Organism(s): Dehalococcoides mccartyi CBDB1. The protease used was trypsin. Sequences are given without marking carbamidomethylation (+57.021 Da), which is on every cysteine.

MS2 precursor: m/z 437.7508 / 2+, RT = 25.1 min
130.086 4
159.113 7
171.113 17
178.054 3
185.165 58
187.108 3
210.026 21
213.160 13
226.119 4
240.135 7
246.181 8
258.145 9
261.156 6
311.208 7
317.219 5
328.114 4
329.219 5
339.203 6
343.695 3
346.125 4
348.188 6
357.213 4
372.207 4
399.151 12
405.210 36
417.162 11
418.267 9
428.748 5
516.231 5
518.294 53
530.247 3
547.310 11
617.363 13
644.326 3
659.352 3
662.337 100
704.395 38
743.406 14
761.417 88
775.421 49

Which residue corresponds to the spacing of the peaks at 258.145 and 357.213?
A gap of 99.068 fits valine (V), residue mass 99.068.

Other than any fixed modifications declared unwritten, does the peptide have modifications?
No modification to report.

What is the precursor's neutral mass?
873.487 Da, the result of (m/z minus 1.00728) times 2.

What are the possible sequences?
1) IGSVIGSGGK, probability 90%

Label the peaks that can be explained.
130.086 (y1-17) | 171.113 (b2) | 185.165 (internal-VI-28) | 187.108 (y2-17) | 213.160 (internal-VI) | 240.135 (b3-18) | 258.145 (b3) | 261.156 (y3) | 329.219 (a4) | 339.203 (b4-18) | 343.695 (y8-18^2+) | 348.188 (y4) | 357.213 (b4) | 372.207 (y9-18^2+) | 405.210 (y5) | 428.748 (precursor-18^2+) | 518.294 (y6) | 617.363 (y7) | 704.395 (y8) | 743.406 (y9-18) | 761.417 (y9)

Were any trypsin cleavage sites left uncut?
None were missed.

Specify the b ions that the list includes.
b2, b3 and b4.

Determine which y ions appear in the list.
y3, y4, y5, y6, y7, y8 and y9.

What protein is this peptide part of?
Polyribonucleotide nucleotidyltransferase (pnp, Q3ZXV6), residues 563 to 572.